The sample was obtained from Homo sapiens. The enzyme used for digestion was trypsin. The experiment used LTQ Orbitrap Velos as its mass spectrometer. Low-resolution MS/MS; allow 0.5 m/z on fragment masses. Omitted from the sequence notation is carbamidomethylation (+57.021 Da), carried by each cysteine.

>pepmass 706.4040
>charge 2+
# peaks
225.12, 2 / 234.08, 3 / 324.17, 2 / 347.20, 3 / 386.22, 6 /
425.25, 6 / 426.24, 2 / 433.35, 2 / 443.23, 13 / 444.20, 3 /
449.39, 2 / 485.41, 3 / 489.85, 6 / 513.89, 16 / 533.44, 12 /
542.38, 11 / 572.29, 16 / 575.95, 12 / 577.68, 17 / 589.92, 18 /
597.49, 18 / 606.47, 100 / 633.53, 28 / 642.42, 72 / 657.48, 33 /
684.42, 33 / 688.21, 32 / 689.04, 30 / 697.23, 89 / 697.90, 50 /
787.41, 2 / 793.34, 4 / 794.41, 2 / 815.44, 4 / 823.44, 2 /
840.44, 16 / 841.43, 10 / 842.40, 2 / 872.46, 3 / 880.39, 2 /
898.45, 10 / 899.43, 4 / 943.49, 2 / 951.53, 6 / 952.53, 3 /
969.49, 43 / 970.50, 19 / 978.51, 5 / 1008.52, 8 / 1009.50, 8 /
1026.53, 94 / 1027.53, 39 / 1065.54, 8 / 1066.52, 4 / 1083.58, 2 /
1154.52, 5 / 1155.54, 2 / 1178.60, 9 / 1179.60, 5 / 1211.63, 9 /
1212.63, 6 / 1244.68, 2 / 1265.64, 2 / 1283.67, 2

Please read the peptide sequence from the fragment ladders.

Neutral mass 1410.793 Da (precursor m/z 706.4040, 2+).

From a start of water plus a proton (19.018), the y ions read from the C-terminal end:
y2 234.08: +215.06 = a gap that could be K/Q + S, or N + T
y3 347.20: +113.12 = L/I
y5 572.29: +225.09 = a gap that could be K/Q + P
y7 815.44: +243.15 = a gap that could be D + K/Q, or E + N, or G + W, or R + S
y8 872.46: +57.02 = G
y9 969.49: +97.03 = P
y10 1026.53: +57.04 = G
y11 1154.52: +127.99 = K/Q
y12 1211.63: +57.11 = G
MH+ - last y ion: 200.17 = a gap that could be A + E, or L/I + S, or T + V

b series, N-terminal end first, starting from the mass of a proton (1.007):
b? 386.22: +385.21 = a gap of unknown composition
b? 443.23: +57.01 = G
b? 684.42: +241.19 = a gap that could be K/Q + L/I
b? 840.44: +156.02 = R
b? 1065.54: +225.10 = a gap that could be K/Q + P
b? 1178.60: +113.06 = L/I
b? 1265.64: +87.04 = S
Spacing between the final b ion and MH+ minus water: 128.15 = K/Q

Joining the ladders at b 684.42 and y 815.44: 87.05 = S

Sequence with mass gaps: [gap 200.17]G(K/Q)GPGSR[gap 225.10]LS(K/Q). L is written for L/I.

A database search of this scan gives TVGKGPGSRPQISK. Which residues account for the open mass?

Gap 200.17 -> TV (200.116)
Gap 225.10 -> PQ (225.111)
The peptide's calculated mass is 1410.794 Da.

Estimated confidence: 0.99
Peak assignments:
y2: 234.08
y3: 347.20
b4: 386.22
b5-H2O: 425.25
b5: 443.23
b5 isotope: 444.20
y9++: 485.41
y10++: 513.89
b11++: 533.44
y5: 572.29
y11++: 577.68
b12++: 589.92
y12-H2O++ or b7: 597.49
y12++: 606.47
b13++: 633.53
b8: 684.42
p-H2O++: 697.23
y7: 815.44
b9-NH3: 823.44
b9: 840.44
b9 isotope: 841.43
y8: 872.46
y9-H2O: 951.53
y9: 969.49
y9 isotope: 970.50
y10-H2O: 1008.52
y10: 1026.53
y10 isotope: 1027.53
b11: 1065.54
b11 isotope: 1066.52
y11: 1154.52
y11 isotope: 1155.54
b12: 1178.60
b12 isotope: 1179.60
y12: 1211.63
y12 isotope: 1212.63
b13: 1265.64